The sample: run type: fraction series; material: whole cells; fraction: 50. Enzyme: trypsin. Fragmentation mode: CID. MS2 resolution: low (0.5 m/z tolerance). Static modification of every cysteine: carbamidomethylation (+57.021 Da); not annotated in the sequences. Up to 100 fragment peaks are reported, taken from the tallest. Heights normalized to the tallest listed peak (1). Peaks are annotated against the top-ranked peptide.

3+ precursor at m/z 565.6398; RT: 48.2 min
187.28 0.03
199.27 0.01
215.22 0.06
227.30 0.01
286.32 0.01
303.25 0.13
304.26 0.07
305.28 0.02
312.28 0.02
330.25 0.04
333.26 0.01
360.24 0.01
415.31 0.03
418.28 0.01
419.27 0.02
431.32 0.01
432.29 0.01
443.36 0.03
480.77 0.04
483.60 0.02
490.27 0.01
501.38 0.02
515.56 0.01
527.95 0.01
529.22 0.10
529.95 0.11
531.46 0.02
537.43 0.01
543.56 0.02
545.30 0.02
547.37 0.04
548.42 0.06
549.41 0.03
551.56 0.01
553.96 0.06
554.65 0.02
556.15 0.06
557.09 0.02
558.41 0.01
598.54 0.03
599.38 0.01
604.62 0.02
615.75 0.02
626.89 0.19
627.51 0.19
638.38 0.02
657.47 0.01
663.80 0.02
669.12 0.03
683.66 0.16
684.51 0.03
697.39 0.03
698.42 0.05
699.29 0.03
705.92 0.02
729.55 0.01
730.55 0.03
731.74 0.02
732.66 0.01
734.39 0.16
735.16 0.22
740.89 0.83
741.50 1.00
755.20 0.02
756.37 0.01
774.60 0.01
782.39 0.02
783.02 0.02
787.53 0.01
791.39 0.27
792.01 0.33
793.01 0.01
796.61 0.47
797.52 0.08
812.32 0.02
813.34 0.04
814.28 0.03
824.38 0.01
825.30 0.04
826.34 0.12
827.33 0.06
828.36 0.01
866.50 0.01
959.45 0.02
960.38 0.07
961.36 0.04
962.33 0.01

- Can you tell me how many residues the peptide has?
  15 residues long.

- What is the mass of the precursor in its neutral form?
  First m/z − 1.00728, then × 3: 1693.898 Da.

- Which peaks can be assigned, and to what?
  740.89,y13++
791.39,y14++
626.89,y11++
683.66,y12++
215.22,b2
598.54,y10++
443.36,b4
730.55,b7

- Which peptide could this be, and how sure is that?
  LTDLGVMFDKEVVTK
Confidence: almost certain

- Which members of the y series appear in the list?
  y10, y11, y12, y13 and y14.

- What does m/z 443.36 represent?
  m/z 443.36 represents b4, namely the first 4 residues (LTDL), charge 1+.

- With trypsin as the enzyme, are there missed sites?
  1 in total, after K10.

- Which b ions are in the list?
  b2, b4 and b7.